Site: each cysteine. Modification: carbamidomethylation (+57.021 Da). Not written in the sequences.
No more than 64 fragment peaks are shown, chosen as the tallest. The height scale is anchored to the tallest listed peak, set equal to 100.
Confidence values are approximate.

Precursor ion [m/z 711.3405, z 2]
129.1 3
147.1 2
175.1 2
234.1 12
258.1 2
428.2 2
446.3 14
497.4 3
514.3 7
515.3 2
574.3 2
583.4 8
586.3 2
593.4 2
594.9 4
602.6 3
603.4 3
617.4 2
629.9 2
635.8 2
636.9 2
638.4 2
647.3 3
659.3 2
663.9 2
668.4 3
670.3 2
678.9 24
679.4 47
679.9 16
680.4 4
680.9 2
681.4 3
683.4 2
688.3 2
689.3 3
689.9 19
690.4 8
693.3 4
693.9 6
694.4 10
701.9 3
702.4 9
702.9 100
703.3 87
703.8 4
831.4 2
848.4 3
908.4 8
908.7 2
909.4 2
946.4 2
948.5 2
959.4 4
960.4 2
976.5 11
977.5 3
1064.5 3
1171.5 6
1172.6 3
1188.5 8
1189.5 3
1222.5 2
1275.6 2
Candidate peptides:
- (carb)-RKADGYNQPDSK: possible
- RK(carb)ADGYNQPDSK: unlikely
The peaks do not settle the modification site.
Precursor neutral mass: 1420.666 Da
Peak assignments, assuming the first: y1+ +K (147.1), y2+ +S (234.1), y4+ +PD (446.3), y5+ +Q (574.3), y8+ +GYN (908.4), b4+ (514.3), b7+ +GYN (848.4), b8+ +Q (976.5), b10+ +PD (1188.5), b11+ +S (1275.6), y1-H2O+ (129.1), y6-H2O+ (670.3), b4-NH3+ (497.4), b7-NH3+ (831.4), b8-NH3+ (959.4), b10-NH3+ (1171.5), precursor-H2O++ (702.4), b4+ isotope (515.3), b8-NH3+ isotope (960.4), b8+ isotope (977.5), b10-NH3+ isotope (1172.6), b10+ isotope (1189.5)

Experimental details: Sample origin: Homo sapiens. The protein sample was treated with trypsin for digestion. Fragment spectra were generated by HCD and measured on Orbitrap Fusion Lumos. Fragments were measured at unit resolution, so match them within 0.5 m/z.